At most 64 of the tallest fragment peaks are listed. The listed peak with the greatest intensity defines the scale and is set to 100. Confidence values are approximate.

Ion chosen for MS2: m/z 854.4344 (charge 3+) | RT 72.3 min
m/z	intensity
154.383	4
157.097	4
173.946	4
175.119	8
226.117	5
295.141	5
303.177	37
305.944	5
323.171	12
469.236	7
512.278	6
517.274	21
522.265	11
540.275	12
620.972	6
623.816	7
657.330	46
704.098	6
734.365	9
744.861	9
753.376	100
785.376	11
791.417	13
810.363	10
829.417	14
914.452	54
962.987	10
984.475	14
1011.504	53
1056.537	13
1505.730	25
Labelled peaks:
175.119: y1 +R
303.177: y2 +Q
657.330: y6
785.376: y7 +Q
984.475: y9 +AQ
1505.730: y14
753.376: y14^2
914.452: y17^2 +PPQ
962.987: y18^2 +P
1011.504: y19^2 +P
157.097: b2 +GV
469.236: b6
540.275: b7 +A
734.365: b9 +PP
1056.537: b12 +PPQ
744.861: y14-NH3^2
522.265: b7-H2O
512.278: a7
226.117: internal PQ
323.171: internal PPQ
517.274: internal PPPPQ
Possible identities:
#1 GVAPGSAPPPPQPPQAQAQQPAADQR	0.90
Calculated mass: 2560.2782 Da; Mass error: +1.2 ppm; Explained intensity: 86%; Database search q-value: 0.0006; Precursor neutral mass: 2560.281 Da; Order taken from the database: G1-V2, A3-S6, P10-Q12, P13-Q17, A18-Q19, P21-D24

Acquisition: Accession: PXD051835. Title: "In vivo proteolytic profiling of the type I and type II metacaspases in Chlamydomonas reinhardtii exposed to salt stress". Origin (species): Chlamydomonas reinhardtii. Proteins were cut into peptides with trypsin. Run on Q Exactive HF.